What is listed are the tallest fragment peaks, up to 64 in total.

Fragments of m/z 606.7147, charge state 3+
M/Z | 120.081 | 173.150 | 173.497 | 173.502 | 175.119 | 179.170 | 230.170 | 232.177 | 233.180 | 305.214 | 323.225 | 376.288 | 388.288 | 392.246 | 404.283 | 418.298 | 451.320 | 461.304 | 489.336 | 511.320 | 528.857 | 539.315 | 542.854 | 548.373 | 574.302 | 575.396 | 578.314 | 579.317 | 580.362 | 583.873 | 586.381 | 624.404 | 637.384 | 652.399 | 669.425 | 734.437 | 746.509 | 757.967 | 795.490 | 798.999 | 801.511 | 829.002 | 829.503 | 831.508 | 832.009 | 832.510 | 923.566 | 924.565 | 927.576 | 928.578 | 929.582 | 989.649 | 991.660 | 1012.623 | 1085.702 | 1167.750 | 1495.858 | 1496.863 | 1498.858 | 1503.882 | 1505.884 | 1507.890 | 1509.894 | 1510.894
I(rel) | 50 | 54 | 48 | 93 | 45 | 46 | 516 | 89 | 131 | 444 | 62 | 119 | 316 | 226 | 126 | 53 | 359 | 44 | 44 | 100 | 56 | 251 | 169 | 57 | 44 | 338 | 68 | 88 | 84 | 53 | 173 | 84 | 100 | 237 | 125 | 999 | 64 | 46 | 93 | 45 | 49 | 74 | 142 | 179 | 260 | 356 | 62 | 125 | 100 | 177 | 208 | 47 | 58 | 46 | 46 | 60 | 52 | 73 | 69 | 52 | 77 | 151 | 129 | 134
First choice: (+304.21)-SFLK(+304.21)PGEK(+304.21) (prob. 0.99)
Theoretical neutral mass: 1817.1233 Da; Precursor error: -0.5 ppm; Cleavages seen: 7 of 7; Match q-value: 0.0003; Protein match: Paraspeckle component 1 (Pspc1, Q4KLH4); Protein's organism: Rattus norvegicus; Order not shown by the fragments: none
Assigned peaks:
  120.081 immonium F
  305.214 tag ion
  392.246 b1
  451.320 y1
  511.320 a2
  539.315 b2
  542.854 b4++
  580.362 y2
  583.873 y5++
  624.404 a3
  637.384 y3
  652.399 b3
  734.437 y4

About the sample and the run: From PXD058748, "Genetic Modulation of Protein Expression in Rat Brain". The biological source of the sample is Rattus norvegicus. Experimental condition: material: whole brain. The protease here was trypsin. The peptide ions were fragmented by HCD; the mass spectrometer was Orbitrap Fusion.